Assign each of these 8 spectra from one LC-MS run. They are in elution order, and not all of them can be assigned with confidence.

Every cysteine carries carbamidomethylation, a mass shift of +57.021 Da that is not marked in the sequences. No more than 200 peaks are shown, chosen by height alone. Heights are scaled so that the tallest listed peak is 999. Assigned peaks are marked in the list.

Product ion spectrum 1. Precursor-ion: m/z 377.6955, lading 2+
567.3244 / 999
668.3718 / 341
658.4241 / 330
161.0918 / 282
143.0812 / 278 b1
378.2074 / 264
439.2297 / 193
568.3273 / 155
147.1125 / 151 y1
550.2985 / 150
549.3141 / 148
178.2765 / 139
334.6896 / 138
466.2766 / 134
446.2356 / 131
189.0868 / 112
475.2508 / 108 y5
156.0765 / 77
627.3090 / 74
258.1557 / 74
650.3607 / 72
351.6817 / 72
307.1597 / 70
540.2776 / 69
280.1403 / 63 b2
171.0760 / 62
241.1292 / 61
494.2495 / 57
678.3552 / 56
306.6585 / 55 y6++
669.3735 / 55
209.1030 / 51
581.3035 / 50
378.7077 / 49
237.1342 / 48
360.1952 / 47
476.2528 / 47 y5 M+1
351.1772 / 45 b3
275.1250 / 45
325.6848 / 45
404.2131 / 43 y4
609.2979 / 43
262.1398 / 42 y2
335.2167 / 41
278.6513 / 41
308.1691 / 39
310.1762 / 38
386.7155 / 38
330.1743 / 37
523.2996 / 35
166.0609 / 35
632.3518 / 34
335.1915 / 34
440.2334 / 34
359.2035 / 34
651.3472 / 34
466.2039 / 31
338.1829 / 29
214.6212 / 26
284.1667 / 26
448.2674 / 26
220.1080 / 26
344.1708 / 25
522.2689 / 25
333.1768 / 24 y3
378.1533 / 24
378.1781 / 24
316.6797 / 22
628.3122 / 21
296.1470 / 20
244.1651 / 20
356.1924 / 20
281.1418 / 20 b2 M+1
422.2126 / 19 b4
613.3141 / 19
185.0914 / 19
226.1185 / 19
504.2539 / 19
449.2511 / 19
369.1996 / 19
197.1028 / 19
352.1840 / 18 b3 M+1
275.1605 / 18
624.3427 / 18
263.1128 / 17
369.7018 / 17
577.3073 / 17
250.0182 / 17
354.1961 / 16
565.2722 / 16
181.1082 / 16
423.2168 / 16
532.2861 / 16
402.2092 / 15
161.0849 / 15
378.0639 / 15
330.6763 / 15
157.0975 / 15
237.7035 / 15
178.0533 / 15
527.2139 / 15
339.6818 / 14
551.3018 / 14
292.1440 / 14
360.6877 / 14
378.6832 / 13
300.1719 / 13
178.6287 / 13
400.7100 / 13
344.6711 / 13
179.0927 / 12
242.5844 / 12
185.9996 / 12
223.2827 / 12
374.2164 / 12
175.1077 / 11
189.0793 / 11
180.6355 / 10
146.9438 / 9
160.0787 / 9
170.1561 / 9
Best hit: (+43.01)-VHAAADK
Probability: 0.40
Competing matches: none close

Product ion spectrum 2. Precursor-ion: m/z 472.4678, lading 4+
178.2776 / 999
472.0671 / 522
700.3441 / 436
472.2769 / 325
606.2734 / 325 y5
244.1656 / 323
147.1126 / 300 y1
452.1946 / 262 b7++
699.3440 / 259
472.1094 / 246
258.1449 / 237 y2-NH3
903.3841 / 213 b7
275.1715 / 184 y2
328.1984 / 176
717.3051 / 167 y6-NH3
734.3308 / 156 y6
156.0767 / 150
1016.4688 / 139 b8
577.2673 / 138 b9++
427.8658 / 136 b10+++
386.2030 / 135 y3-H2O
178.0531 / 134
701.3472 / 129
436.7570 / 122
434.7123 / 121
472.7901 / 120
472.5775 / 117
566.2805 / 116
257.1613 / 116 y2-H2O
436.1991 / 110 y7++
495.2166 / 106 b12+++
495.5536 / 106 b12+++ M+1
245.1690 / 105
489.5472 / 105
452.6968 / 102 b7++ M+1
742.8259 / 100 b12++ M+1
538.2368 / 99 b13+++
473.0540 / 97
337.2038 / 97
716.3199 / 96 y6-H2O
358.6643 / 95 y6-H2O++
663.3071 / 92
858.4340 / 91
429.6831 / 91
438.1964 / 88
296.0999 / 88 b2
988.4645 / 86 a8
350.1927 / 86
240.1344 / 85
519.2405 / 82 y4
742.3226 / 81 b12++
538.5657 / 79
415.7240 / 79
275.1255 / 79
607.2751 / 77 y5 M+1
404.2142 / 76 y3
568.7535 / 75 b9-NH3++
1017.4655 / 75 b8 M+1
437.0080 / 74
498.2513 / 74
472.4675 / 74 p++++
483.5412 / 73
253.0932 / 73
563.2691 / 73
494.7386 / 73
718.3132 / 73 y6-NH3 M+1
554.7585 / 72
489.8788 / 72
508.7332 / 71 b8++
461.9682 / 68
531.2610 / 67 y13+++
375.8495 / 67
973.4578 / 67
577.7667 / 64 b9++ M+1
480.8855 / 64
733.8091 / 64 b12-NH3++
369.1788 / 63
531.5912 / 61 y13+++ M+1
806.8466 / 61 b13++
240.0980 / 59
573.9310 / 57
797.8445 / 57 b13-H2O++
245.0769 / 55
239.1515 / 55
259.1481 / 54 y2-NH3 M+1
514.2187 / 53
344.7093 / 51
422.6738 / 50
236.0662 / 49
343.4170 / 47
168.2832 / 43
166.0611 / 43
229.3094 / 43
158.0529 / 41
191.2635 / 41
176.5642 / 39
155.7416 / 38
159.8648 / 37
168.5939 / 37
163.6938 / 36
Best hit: (+43.01)-DHNAREHIHQSDEQK
Probability: 0.70
Competing matches: none close

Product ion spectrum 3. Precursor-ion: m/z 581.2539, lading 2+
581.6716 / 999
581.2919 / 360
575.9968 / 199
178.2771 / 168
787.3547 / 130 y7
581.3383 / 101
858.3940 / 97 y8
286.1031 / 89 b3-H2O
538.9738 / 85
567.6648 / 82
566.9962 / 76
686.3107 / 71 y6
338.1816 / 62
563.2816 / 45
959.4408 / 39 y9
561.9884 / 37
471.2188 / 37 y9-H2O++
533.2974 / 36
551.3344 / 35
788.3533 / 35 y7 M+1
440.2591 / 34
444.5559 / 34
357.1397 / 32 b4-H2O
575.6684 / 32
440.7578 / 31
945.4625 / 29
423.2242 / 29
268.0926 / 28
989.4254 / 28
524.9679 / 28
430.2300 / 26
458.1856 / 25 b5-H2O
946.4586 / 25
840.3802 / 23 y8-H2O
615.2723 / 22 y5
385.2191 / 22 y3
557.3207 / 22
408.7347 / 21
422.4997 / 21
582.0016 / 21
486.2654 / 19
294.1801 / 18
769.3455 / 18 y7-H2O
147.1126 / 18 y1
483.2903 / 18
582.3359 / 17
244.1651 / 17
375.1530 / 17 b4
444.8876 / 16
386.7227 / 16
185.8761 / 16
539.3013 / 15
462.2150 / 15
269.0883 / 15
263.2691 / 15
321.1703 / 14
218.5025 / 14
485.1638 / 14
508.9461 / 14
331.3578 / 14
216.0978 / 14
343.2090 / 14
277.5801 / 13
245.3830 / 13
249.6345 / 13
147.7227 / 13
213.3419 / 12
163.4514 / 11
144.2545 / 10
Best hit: DSTATADDTHK
Probability: 0.99
Competing matches: none close
PTMs: none | Precursor mass error: -1.1 ppm | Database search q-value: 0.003

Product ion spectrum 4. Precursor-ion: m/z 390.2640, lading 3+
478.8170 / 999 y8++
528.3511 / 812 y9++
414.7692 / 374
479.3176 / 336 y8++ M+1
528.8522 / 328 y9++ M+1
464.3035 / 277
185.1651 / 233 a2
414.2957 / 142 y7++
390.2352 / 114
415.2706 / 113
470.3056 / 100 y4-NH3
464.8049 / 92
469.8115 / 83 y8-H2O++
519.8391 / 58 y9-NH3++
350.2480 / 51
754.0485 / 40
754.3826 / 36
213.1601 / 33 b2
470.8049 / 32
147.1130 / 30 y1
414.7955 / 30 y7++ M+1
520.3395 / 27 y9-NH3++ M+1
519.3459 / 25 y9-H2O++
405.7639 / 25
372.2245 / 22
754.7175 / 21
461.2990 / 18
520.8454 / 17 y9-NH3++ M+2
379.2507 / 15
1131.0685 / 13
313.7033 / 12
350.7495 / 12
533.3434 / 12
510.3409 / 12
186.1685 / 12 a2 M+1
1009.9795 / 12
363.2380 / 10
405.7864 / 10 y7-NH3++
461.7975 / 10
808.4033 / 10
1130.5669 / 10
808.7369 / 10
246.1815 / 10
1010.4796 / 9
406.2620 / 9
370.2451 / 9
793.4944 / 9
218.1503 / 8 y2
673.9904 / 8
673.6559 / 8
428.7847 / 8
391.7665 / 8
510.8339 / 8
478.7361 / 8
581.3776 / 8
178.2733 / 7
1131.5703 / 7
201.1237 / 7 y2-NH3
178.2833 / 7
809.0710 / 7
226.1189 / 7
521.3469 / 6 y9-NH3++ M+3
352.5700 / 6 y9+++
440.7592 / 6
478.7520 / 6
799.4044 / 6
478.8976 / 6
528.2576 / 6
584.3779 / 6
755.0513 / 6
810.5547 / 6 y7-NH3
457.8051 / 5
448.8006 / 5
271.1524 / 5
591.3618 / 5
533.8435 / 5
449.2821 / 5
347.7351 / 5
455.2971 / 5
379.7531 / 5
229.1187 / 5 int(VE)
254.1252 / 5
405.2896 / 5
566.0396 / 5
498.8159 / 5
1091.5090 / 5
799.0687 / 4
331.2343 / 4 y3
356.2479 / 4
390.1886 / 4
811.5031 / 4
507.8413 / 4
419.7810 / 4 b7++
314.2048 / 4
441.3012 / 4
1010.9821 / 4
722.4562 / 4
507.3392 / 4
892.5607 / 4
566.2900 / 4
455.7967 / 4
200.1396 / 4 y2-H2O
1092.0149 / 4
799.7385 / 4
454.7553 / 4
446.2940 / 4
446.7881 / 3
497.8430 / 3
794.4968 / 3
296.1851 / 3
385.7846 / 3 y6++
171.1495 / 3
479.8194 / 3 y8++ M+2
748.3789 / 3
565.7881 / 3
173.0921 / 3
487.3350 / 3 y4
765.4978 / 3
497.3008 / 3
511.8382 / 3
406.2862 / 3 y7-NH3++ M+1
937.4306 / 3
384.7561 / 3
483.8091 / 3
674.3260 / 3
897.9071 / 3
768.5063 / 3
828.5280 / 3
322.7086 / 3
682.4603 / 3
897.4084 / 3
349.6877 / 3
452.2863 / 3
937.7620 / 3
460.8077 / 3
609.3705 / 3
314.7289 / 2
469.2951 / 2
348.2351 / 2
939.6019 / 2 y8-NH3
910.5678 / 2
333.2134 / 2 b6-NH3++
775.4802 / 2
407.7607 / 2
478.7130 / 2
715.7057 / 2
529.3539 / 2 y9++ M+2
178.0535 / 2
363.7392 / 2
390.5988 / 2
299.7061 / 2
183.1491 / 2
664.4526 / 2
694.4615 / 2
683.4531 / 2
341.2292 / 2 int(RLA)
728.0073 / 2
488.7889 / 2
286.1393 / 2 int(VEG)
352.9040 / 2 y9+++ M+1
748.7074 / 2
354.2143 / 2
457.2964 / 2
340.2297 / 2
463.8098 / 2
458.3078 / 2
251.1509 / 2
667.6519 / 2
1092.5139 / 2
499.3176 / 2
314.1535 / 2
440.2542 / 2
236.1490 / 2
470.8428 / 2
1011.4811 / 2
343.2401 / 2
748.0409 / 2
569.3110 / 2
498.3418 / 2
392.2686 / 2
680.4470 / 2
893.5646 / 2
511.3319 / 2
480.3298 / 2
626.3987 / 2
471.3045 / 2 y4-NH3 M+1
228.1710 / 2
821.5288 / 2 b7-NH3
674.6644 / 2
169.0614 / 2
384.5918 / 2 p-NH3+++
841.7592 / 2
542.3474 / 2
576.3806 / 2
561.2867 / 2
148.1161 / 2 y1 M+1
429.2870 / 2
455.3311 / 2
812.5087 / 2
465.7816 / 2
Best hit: LVEGLK(+42.05)RLAK
Probability: 0.35
Competing matches: none close

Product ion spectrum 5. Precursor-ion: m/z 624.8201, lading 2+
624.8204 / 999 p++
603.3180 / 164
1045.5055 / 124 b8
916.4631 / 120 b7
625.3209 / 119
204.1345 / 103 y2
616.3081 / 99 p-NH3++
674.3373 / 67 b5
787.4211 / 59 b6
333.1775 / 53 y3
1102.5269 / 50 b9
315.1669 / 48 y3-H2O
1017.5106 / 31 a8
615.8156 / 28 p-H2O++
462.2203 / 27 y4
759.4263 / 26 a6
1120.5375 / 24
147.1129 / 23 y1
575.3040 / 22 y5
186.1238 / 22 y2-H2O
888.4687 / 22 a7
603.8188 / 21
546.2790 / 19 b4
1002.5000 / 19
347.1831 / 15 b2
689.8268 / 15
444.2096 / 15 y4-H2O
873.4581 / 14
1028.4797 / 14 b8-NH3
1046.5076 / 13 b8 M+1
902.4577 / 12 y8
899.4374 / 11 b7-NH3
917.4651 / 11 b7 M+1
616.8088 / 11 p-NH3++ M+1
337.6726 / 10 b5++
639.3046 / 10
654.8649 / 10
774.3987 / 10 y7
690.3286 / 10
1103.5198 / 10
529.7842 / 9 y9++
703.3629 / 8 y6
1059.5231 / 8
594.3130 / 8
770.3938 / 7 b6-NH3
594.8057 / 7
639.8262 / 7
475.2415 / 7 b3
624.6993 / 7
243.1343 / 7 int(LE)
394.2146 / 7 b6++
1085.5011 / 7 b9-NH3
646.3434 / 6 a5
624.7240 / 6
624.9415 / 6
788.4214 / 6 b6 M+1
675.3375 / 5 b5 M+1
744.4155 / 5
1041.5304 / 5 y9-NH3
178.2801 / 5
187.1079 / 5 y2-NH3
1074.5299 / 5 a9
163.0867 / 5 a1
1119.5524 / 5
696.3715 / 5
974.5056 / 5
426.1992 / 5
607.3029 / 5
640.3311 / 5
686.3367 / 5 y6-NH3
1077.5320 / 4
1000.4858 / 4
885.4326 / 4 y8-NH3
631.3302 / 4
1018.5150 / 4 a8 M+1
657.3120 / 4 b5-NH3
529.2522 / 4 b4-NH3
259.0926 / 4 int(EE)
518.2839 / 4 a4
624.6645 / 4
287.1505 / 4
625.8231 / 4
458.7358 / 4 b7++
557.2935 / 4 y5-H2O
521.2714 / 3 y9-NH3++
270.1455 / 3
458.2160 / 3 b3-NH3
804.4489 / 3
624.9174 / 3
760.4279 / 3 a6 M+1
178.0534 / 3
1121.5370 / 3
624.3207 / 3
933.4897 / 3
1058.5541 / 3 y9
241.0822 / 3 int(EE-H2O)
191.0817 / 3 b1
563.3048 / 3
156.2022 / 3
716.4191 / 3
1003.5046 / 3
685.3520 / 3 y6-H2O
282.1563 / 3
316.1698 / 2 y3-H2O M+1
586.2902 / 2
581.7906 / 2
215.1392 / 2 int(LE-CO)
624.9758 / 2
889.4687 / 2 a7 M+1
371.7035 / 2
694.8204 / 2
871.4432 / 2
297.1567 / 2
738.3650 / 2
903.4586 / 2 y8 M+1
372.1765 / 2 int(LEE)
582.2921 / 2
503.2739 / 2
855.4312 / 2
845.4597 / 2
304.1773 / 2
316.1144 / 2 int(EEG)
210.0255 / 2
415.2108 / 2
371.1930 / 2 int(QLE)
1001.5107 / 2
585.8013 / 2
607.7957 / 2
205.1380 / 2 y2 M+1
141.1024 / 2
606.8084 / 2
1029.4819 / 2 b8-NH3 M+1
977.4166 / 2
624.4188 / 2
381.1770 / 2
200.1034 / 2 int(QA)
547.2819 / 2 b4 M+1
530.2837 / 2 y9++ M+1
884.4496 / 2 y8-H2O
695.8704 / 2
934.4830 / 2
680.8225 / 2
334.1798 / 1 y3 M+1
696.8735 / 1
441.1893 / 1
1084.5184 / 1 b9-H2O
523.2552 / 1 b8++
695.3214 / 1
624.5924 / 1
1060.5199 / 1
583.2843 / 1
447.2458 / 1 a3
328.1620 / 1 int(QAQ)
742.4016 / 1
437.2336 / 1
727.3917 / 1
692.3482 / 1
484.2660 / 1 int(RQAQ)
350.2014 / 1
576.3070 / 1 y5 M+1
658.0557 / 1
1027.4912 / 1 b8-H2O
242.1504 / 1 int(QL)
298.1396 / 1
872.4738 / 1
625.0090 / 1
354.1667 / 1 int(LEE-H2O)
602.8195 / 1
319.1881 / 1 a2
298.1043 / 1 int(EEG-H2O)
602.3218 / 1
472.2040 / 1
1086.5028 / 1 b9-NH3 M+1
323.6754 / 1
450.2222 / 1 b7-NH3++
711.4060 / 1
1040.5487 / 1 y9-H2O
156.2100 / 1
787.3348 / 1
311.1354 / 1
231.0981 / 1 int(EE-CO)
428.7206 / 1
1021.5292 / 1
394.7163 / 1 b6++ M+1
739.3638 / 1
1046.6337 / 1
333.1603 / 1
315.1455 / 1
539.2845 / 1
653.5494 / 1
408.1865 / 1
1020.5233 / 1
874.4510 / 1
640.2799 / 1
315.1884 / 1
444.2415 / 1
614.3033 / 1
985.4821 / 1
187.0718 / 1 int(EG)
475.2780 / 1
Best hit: (+43.01)-FRQAQLEEGK
Probability: 0.90
Competing matches: none close
PTMs: carbamylation on the N-terminus | Precursor mass error: -0.2 ppm | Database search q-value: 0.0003

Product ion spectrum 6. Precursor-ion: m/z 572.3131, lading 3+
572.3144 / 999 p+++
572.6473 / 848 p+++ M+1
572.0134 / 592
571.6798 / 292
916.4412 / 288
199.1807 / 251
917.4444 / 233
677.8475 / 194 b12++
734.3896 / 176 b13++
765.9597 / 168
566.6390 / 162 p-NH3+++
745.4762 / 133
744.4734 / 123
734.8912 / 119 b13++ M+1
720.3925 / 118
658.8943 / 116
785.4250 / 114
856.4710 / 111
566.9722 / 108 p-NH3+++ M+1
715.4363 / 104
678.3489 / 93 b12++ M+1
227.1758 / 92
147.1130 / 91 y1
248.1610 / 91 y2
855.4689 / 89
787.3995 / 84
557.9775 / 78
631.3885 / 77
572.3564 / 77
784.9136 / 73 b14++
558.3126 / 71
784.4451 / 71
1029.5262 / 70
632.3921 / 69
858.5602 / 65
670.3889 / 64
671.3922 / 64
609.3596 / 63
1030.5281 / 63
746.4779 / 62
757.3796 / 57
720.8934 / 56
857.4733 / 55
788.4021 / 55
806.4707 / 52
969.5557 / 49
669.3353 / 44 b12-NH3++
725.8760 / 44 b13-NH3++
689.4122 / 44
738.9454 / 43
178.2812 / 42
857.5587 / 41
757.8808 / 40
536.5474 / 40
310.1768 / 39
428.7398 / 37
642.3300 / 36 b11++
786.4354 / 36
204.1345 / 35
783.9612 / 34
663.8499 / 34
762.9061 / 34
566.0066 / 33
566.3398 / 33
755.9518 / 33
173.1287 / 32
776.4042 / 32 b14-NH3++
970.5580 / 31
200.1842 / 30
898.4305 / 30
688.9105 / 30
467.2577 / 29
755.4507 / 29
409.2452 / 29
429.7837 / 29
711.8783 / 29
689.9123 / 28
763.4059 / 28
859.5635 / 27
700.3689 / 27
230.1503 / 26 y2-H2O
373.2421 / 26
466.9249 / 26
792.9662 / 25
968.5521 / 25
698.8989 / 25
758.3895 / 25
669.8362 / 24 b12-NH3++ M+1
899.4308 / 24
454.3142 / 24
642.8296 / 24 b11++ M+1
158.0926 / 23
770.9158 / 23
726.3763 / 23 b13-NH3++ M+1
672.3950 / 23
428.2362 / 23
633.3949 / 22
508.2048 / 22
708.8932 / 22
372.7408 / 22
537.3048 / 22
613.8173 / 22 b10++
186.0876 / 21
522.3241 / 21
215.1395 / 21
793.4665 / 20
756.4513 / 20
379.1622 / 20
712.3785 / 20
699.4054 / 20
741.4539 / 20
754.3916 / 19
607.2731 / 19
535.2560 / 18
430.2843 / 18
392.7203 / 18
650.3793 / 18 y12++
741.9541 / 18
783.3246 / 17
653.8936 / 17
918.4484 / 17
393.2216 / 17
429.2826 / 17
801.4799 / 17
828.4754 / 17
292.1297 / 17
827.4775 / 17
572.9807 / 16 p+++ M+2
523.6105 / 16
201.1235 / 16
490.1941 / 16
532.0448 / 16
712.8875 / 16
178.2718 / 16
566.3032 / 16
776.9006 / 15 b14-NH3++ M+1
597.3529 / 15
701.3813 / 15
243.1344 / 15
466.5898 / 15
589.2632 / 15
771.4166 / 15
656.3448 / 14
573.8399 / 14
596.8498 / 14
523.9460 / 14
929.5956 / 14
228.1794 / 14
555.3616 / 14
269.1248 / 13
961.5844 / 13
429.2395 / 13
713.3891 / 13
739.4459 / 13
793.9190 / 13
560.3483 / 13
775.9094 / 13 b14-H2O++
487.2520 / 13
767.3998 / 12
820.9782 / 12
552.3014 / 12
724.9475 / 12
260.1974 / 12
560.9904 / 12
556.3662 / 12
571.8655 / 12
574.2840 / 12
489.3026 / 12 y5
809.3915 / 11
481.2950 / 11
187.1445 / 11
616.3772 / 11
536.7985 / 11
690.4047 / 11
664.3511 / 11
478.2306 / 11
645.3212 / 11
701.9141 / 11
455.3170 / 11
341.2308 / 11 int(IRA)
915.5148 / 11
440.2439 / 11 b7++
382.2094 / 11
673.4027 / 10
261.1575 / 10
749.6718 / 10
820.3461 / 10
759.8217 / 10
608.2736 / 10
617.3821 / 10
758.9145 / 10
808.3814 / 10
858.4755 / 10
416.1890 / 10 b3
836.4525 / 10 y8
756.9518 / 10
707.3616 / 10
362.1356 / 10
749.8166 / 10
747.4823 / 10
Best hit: (+43.01)-RESPPIRAFEGAITK
Probability: 0.25
Competing matches: none close

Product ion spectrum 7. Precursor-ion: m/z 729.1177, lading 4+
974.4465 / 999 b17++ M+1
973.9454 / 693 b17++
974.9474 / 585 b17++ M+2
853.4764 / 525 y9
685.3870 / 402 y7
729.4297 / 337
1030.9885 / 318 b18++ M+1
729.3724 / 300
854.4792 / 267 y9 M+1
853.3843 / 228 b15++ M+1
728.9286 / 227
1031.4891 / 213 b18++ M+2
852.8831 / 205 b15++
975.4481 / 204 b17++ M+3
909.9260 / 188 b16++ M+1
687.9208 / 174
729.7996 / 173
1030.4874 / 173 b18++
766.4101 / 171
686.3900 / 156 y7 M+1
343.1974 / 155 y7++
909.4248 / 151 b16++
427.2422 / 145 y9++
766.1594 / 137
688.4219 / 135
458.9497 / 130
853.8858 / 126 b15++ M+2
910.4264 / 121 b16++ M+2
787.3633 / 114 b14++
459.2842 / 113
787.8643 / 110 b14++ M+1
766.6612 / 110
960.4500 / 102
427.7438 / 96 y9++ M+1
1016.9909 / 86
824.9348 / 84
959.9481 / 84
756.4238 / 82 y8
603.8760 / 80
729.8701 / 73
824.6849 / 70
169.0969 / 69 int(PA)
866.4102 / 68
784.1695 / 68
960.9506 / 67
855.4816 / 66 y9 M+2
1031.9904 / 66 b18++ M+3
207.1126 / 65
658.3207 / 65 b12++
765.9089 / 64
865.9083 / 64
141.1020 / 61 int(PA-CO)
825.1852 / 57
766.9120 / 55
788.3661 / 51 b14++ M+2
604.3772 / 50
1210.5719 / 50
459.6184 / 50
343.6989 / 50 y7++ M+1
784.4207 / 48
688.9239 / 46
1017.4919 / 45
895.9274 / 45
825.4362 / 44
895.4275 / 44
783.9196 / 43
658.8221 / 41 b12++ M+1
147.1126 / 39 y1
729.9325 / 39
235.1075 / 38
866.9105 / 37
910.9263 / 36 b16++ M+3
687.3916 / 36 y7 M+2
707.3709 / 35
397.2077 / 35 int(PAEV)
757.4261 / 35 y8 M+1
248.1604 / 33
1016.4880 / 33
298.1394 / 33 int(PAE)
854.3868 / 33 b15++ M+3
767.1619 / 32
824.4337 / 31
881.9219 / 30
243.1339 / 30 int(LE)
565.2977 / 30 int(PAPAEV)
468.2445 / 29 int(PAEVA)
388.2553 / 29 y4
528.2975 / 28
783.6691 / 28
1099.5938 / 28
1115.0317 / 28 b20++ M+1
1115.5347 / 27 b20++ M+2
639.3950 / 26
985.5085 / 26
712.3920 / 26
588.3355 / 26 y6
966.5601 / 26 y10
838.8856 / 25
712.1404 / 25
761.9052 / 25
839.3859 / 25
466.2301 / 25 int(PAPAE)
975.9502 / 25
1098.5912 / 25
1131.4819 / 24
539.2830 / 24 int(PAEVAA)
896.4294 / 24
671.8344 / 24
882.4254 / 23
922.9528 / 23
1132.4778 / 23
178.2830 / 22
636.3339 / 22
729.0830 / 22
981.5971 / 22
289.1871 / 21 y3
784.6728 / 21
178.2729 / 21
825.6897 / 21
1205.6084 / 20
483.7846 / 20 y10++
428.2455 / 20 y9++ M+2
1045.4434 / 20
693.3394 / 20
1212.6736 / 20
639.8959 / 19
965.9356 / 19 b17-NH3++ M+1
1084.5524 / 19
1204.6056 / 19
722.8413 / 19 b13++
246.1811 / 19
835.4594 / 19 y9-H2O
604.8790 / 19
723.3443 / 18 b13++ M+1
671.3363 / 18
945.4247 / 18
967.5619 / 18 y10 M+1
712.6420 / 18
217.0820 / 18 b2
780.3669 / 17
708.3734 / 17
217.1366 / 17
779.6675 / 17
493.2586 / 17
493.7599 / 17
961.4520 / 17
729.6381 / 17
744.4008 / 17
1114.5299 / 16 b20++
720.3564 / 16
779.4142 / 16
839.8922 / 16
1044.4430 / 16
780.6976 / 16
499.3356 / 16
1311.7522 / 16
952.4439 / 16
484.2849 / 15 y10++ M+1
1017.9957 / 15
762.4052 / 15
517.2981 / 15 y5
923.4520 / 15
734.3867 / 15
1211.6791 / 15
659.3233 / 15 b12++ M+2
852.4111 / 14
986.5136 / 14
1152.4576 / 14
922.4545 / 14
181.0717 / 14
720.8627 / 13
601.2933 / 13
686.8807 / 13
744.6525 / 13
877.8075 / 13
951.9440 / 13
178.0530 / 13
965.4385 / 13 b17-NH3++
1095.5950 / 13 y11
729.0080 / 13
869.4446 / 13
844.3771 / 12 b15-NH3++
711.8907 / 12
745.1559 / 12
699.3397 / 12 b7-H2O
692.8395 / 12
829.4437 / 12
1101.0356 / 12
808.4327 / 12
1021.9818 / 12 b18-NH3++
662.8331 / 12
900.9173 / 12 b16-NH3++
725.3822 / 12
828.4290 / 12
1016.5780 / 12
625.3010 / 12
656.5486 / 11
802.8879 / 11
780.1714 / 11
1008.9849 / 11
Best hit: TDISSGRARQQDEEMLELPAPAEVAAK via the M+1 peak
Probability: 0.99
Competing matches: none close
PTMs: none | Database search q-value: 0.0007

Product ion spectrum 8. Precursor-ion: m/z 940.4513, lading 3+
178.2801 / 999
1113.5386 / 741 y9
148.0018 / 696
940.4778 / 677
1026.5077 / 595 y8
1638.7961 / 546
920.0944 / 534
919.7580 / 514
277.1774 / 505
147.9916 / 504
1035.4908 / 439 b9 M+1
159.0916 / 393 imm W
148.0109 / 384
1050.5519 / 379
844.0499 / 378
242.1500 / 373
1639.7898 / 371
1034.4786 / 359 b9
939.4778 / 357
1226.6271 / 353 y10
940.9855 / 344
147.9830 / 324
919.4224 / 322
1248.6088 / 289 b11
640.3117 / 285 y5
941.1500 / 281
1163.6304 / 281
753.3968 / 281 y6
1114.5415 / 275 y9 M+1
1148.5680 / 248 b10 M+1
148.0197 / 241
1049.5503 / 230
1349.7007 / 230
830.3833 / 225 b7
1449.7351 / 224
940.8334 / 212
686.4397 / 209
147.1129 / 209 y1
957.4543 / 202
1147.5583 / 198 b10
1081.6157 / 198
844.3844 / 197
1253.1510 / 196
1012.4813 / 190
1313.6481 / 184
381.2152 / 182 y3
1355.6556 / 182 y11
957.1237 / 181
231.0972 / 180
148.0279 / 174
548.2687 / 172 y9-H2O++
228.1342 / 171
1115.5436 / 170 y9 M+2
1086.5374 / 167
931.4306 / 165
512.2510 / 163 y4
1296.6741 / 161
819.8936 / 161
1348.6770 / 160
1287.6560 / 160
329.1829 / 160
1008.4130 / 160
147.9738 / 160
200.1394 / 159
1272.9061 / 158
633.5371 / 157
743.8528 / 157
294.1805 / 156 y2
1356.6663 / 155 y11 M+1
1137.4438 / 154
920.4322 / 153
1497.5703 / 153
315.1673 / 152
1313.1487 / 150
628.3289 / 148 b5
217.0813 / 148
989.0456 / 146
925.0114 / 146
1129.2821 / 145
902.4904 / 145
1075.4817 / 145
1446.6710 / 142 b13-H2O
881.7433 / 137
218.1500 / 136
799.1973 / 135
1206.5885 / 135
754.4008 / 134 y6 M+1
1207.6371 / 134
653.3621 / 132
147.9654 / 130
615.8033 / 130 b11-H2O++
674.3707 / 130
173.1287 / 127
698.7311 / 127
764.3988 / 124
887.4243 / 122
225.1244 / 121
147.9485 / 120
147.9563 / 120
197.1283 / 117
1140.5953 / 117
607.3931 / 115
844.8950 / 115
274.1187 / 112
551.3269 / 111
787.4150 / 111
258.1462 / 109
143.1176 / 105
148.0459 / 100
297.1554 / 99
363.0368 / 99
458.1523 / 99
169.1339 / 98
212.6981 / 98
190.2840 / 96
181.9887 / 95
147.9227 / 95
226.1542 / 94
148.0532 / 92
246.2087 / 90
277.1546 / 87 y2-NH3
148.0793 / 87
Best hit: (+43.01)-KIDLDSDGFLTESELSSWIQMSFK
Probability: 0.60
Competing matches: none close

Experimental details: The study's record names Homo sapiens and Mus musculus. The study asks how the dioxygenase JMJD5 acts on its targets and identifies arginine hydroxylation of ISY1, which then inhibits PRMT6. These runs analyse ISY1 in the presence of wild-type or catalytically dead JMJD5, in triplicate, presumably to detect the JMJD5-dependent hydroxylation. Recorded for this sample: genotype: JMJD5 catalytically dead mutant. enzyme=trypsin. Spectra were acquired by HCD fragmentation; the instrument was Orbitrap Fusion Lumos.